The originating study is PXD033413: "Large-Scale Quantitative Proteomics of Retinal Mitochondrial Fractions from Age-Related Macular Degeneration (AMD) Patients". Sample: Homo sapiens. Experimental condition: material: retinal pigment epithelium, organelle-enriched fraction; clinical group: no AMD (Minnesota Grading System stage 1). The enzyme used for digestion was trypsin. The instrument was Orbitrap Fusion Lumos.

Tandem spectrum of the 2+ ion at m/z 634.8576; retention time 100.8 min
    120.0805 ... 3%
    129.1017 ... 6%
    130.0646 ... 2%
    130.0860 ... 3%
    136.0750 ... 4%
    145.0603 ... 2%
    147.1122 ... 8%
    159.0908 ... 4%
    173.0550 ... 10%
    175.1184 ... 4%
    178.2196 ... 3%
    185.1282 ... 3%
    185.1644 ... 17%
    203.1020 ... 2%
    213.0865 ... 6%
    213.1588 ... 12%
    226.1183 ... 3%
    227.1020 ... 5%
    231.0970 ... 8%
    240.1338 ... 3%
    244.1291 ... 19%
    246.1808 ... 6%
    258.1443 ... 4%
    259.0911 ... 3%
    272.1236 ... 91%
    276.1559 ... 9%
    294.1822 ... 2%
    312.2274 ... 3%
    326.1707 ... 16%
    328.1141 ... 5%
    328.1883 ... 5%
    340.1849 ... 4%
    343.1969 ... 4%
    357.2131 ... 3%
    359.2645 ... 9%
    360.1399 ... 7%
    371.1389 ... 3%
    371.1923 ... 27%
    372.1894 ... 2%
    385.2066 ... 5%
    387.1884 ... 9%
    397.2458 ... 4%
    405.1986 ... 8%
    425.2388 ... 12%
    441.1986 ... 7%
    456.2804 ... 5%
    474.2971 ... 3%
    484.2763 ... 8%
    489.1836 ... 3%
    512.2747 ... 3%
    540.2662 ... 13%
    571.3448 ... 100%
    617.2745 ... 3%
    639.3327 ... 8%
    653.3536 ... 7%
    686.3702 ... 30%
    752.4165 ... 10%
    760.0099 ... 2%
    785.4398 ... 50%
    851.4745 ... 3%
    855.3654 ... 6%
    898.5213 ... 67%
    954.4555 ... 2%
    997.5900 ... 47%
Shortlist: {"DGVVLVDPDLVK": "near certain, 99%"}
Elemental formula: C57H97N13O19
Monoisotopic mass: 1267.7024 Da
Precursor mass error: -1.4 ppm
Matched intensity: 77%
Bonds covered: 9 of 11
From protein: S-arrestin (SAG, P10523)
Taxon: Homo sapiens
Observed mass: 1267.701 Da
Cleavage: one end was not made by the enzyme
Order taken from the database: D1-G2, P8-D9
Explained peaks:
m/z 129.1017: y1-H2O
m/z 130.0860: y1-NH3
m/z 145.0603: a2
m/z 147.1122: y1
m/z 173.0550: b2
m/z 185.1644: internal-VL-CO
m/z 213.0865: internal-DP
m/z 213.1588: internal-VL
m/z 244.1291: a3
m/z 246.1808: y2
m/z 272.1236: b3
m/z 312.2274: internal-VVL
m/z 326.1707: internal-PDL
m/z 328.1141: internal-DPD
m/z 328.1883: internal-LVD
m/z 343.1969: a4
m/z 359.2645: y3
m/z 371.1923: b4
m/z 425.2388: internal-LVDP
m/z 441.1986: internal-DPDL
m/z 456.2804: y4-H2O
m/z 484.2763: b5
m/z 571.3448: y5
m/z 686.3702: y6
m/z 785.4398: y7
m/z 898.5213: y8
m/z 997.5900: y9